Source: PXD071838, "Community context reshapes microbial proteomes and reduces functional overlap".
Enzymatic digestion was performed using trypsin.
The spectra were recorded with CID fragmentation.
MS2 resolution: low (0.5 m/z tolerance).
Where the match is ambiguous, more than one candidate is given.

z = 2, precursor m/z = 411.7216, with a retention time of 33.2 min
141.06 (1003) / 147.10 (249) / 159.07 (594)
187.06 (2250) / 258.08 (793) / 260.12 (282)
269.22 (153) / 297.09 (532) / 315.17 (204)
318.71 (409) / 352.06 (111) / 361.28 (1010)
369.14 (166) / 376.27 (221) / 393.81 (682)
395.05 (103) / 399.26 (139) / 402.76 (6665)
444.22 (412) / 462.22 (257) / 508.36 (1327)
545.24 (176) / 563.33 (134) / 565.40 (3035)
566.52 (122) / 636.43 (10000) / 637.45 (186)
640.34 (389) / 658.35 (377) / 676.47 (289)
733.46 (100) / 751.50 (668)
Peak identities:
| m/z | ion |
|---|---|
| 147.10 | y1 +K |
| 260.12 | y2 +I |
| 361.28 | y3 +T |
| 508.36 | y4 +F |
| 565.40 | y5 +G |
| 636.43 | y6 +A |
| 318.71 | y6²⁺ |
| 751.50 | y7 +D |
| 376.27 | y7²⁺ |
| 187.06 | b2 +AD |
| 258.08 | b3 +A |
| 315.17 | b4 +G |
| 462.22 | b5 +F |
| 563.33 | b6 +T |
| 676.47 | b7 +I |
| 733.46 | y7-H2O |
| 297.09 | b4-H2O |
| 444.22 | b5-H2O |
| 545.24 | b6-H2O |
| 658.35 | b7-H2O |
| 159.07 | a2 |
| 402.76 | precursor-H2O²⁺ |
| 566.52 | y5+i |
| 637.45 | y6+i |
Rank 1: ADAGFTIK (confidence 0.99)
Modified residues: none | Elemental formula: C37H59N9O12 | Monoisotopic mass: 821.4283 Da | Error: +0.4 ppm | Share of listed intensity explained: 92% | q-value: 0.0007 | From protein: MBG domain-containing protein (SAMN02745229_04142, A0A1M6GV77) | Taxon: Butyrivibrio fibrisolvens | Residues whose order the peaks leave open: none